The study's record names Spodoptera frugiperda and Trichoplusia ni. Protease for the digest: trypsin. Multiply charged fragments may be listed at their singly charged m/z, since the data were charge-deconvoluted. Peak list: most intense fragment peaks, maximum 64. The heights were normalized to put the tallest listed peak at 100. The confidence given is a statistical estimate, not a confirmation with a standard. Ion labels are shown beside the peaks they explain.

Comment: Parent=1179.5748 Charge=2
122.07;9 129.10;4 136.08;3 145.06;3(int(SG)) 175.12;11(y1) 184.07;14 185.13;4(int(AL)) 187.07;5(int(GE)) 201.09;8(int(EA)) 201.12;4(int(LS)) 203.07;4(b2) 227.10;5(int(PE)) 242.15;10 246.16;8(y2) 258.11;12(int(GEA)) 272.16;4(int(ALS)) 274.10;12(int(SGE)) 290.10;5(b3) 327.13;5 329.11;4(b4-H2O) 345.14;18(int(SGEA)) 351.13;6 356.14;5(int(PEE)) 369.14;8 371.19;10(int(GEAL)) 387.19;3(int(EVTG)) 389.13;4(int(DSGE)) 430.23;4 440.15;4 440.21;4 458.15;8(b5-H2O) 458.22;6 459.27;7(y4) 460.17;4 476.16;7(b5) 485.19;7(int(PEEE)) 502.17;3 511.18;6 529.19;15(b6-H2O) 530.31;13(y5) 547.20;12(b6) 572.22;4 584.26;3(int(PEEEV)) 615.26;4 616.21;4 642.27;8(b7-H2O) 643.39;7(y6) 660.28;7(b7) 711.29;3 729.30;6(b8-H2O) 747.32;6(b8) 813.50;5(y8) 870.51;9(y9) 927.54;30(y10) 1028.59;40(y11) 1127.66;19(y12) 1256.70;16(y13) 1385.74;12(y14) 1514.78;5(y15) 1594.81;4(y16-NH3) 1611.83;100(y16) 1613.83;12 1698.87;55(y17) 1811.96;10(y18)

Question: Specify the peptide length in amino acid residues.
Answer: Peptide length = 24 residues.

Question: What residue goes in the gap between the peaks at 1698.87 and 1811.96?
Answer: gap=113.09; residue=leucine or isoleucine (L/I); residue mass=113.08

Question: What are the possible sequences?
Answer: SDSGEALSPEEEVTGGGLLANVAR [0.99]